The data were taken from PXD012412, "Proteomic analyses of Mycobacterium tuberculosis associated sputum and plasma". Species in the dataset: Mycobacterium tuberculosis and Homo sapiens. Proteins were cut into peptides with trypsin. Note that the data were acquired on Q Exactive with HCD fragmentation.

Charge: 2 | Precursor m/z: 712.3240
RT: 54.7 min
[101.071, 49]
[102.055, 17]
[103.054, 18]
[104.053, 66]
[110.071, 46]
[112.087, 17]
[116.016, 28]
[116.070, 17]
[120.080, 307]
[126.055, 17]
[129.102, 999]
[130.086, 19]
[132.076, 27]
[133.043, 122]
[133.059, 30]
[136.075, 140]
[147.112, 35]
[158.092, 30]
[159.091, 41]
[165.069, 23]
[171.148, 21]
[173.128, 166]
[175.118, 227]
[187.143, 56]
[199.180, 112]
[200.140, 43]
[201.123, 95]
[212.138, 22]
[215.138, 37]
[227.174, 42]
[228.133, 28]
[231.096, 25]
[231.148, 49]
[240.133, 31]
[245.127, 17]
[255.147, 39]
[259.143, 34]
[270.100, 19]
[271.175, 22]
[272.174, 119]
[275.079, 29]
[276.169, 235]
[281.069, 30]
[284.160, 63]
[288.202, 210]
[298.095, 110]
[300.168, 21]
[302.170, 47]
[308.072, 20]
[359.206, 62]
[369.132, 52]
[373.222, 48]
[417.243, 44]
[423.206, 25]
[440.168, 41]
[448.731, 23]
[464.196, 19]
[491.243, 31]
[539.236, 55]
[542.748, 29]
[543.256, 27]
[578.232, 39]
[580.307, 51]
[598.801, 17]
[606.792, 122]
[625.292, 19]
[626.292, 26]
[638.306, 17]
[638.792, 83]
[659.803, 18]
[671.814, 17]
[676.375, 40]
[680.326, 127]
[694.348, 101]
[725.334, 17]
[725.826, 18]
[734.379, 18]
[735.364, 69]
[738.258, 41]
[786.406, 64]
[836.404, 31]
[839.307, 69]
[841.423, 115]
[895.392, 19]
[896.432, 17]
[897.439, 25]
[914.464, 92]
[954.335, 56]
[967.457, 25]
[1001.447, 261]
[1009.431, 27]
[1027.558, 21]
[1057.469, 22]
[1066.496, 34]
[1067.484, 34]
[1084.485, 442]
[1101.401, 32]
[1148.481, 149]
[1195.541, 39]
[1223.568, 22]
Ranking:
1) FKM(ox)C(cam)FNYEIR - 0.99
PTMs: oxidation on M3 and carbamidomethylation on C4
Formula: C64H94N16O17S2
Calculated mass: 1422.6424 Da
Mass error: -6.3 ppm
Share of listed intensity explained: 44%
Bond coverage: 9 of 9
Protein: Mucin-5B (MUC5B, Q9HC84)
Species: Homo sapiens
Neutral mass: 1422.633 Da
Assignments: imm. E (102.055), imm. M (104.053), imm. R-NH3 (112.087), imm. F (120.080), imm. C(cam) (133.043), imm. Y (136.075), y1-NH3+ (158.092), y1+ (175.118), b2-NH3+ (259.143), y2-NH3+ (271.175), b2+ (276.169), y2+ (288.202), b3-CH4SO+ (359.206), y3+ (417.243), b3+ (423.206), y4+ (580.307), y9-CH4SO++ (606.792), y9++ (638.792), precursor-CH4SO++ (680.326), y5+ (694.348), y6+ (841.423), y7+ (1001.447), y8-CH4SO+ (1084.485), y8+ (1148.481)